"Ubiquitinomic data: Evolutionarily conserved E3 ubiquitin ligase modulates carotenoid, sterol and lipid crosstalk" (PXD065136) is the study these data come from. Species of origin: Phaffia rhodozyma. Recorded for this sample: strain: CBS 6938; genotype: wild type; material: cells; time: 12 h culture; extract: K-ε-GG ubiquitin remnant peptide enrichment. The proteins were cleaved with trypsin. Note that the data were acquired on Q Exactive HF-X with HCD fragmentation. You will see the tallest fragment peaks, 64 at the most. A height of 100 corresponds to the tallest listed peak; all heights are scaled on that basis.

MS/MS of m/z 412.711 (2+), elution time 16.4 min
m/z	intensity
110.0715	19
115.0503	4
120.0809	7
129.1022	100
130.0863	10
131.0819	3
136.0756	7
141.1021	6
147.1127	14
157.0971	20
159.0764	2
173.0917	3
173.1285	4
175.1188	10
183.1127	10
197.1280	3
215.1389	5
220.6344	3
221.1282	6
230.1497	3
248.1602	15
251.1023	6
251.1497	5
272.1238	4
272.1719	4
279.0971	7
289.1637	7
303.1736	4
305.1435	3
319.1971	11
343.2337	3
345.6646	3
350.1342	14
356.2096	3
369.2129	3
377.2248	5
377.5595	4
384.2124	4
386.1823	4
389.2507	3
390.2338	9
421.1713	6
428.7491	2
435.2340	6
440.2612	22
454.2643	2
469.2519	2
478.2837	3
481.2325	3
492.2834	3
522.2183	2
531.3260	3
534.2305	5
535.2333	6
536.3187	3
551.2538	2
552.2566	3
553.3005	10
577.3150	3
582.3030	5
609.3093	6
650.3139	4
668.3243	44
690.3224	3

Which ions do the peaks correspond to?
{"147.11": "y1", "248.16": "y2", "319.20": "y3", "390.23": "y4", "553.30": "y5", "668.32": "y6", "157.10": "b2", "272.12": "b3", "130.09": "y1-NH3", "230.15": "y2-H2O", "650.31": "y6-H2O", "129.10": "a2", "173.09": "AT internal", "251.10": "DY-CO internal", "279.10": "DY internal", "350.13": "DYA internal", "421.17": "DYAA internal", "136.08": "immonium Y"}

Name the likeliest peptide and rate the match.
GVDYAATK (prob. 99%)

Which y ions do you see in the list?
y1, y2, y3, y4, y5 and y6.

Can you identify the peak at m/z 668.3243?
m/z 668.3243 is assigned as y6, that is, the last 6 residues (DYAATK), charge 1+.

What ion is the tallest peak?
What appears at m/z 129.1022 is a2, namely the first 2 residues (GV), charge 1+, minus CO.